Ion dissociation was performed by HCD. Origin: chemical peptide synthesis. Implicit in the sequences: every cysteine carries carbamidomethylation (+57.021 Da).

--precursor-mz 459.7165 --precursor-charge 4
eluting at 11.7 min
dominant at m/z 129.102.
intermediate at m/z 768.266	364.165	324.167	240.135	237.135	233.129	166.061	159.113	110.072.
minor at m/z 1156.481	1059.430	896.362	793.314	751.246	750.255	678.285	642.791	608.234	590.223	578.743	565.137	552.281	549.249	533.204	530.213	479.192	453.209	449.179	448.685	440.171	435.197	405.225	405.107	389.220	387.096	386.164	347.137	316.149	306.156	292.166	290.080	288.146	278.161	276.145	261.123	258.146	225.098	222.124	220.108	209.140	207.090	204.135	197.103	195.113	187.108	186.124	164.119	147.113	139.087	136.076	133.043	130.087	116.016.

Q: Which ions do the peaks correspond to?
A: y1 +K at 147.11, y2 +G at 204.14, y3 +C at 364.17, y4 +D at 479.19, y5 +E at 608.23, y6 +C at 768.27, y7 +K at 896.36, y7^2 at 448.69, y8 +Y at 1059.43, y8^2 at 530.21, y9 +P at 1156.48, y9^2 at 578.74, y9^3 at 386.16, y10^2 +K at 642.79, b2 +VH at 237.14, b3 +S at 324.17, b5 +VE at 552.28, b7^2 +KP at 389.22, y1-18 at 129.10, y1-17 at 130.09, y2-18 at 186.12, y2-17 at 187.11, y3-17 at 347.14, y5-18 at 590.22, y6-18 at 750.26, y6-17 at 751.25, y7-17^2 at 440.17, b3-18 at 306.16, b4-18 at 405.23, a2 at 209.14, internal-HS-28 at 197.10, internal-HS-18 at 207.09, internal-HS at 225.10, internal-PY-28 at 233.13, internal-EK-18 at 240.14, internal-EK at 258.15, internal-PY at 261.12, internal-CE at 290.08, internal-YK at 292.17, internal-SVE at 316.15, internal-CED-18 at 387.10, internal-CED at 405.11, internal-HSVE at 453.21, internal-KCED at 533.20, internal-PYKC at 549.25, internal-CEDC at 565.14, Imm-H at 110.07, Imm-C(cam) at 133.04, Imm-Y at 136.08

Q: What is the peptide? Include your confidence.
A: VHSVEKPYKCEDCGK (99%)